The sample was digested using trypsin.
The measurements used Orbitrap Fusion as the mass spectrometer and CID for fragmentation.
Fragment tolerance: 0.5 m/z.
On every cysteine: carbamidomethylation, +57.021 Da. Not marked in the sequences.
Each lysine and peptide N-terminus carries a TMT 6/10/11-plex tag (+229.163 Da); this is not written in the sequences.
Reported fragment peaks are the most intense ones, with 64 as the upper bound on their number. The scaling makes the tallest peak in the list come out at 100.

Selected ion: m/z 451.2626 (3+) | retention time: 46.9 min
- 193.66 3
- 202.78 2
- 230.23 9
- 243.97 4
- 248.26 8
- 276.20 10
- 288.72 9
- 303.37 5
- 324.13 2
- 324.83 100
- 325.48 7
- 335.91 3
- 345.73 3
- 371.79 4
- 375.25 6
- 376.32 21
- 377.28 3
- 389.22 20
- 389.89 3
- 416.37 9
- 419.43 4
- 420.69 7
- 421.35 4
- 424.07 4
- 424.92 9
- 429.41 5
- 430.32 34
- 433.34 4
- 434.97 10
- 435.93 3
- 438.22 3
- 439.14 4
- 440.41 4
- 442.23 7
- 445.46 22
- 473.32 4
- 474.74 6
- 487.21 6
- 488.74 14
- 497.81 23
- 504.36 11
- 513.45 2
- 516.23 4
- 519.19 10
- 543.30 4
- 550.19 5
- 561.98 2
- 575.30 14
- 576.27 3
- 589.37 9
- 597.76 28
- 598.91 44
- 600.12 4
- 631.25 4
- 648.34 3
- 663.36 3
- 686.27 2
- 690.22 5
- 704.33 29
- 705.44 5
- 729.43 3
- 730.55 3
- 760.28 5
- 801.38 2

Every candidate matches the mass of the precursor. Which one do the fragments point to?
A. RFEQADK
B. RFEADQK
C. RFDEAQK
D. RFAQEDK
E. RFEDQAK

C, i.e. RFDEAQK.

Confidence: confident, 99%
Fragment ions:
b3(2+)	324.83
y1	376.32
y1 M+1	377.28
b4(2+)	389.22
b5(2+)	424.92
p-H2O(3+)	445.46
b6(2+)	488.74
y2	504.36
y3	575.30
y3 M+1	576.27
b3	648.34
y4	704.33
y4 M+1	705.44